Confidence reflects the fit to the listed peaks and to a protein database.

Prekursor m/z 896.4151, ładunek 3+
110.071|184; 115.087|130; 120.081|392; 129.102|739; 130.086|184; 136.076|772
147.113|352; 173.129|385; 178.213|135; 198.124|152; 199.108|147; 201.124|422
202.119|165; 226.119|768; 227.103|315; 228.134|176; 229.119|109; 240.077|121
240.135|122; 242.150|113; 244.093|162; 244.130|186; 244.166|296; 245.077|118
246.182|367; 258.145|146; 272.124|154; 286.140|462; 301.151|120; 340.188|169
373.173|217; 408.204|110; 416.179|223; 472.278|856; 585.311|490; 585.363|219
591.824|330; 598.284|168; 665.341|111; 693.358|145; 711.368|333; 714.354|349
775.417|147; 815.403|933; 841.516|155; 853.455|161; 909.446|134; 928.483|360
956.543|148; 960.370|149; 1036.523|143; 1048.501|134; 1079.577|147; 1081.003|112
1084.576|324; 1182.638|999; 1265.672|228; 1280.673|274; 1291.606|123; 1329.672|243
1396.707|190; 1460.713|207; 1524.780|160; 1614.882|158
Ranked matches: unknown

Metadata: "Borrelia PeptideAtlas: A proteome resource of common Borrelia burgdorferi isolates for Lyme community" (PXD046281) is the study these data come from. Origin (species): Borreliella burgdorferi.